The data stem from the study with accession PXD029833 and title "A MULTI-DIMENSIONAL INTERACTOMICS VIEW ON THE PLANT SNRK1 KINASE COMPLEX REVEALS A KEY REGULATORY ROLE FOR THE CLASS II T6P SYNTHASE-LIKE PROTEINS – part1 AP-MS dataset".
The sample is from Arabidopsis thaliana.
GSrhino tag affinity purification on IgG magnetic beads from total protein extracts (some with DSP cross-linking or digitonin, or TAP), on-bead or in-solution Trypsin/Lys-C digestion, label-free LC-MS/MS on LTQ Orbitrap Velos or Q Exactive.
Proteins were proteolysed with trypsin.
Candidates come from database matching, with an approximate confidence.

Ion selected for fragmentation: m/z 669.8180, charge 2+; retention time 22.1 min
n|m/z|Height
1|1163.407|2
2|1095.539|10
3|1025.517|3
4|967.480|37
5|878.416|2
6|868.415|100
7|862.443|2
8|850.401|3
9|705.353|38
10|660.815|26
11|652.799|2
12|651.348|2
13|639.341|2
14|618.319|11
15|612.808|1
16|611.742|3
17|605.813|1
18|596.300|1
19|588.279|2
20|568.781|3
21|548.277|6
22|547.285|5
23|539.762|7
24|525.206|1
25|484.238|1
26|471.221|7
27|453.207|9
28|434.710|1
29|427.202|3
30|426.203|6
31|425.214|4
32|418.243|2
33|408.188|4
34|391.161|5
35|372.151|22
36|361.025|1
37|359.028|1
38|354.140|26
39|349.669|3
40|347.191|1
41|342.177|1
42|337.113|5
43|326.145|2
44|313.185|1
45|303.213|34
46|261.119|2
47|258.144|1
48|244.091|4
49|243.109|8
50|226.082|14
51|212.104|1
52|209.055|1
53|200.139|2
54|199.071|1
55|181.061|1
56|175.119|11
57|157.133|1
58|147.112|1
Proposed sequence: ENQVYSAEDKR, probability 99%
PTMs: none; Monoisotopic mass: 1337.6212 Da; Error: +0.2 ppm; Backbone bonds with an ion: 9 of 10; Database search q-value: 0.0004; Precursor neutral mass: 1337.621 Da
Assigned peaks:
y1	175.12
b2-H2O	226.08
int. NQ	243.11
b2	244.09
y2	303.21
int. NQV	342.18
b3-H2O	354.14
b3	372.15
y3	418.24
y7-NH3++	426.20
y7++	434.71
b4-H2O	453.21
b4	471.22
y8++	484.24
y9-NH3++	539.76
y4	547.29
y9++	548.28
y5	618.32
precursor-H2O++	660.82
y6	705.35
y7-H2O	850.40
y7	868.42
y8	967.48
y9	1095.54